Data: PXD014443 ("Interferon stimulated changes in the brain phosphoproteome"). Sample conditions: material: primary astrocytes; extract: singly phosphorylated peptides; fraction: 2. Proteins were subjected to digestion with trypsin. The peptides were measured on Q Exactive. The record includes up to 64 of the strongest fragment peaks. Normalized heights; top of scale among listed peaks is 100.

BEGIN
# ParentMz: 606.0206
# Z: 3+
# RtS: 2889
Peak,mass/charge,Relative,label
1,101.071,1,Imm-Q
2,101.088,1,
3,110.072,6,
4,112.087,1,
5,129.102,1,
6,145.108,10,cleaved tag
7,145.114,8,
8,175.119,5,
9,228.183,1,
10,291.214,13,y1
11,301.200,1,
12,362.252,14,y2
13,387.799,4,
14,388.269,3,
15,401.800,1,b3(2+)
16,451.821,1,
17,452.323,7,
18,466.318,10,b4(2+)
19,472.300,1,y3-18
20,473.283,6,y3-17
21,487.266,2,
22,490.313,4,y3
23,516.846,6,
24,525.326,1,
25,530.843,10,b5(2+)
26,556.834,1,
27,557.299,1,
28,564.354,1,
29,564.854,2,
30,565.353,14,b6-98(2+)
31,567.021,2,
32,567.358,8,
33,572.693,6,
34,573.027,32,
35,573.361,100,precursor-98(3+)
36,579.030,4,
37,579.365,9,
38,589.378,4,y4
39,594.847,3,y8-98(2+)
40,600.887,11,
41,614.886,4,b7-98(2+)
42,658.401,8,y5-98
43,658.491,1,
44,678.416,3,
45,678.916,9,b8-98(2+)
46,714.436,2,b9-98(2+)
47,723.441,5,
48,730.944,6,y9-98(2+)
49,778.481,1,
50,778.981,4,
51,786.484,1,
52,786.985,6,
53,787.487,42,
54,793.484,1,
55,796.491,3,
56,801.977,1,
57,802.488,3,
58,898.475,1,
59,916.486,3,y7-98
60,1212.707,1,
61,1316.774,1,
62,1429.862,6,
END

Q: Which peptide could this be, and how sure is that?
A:
1. [iTRAQ4plex]-IK[iTRAQ4plex]K[iTRAQ4plex]EES[Phospho]VQAK[iTRAQ4plex] (almost certain)

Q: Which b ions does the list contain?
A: b3, b4 and b5.

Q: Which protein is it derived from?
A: La-related protein 7 (Larp7, Q05CL8), residues 222 to 231 (shared; other genes: 1).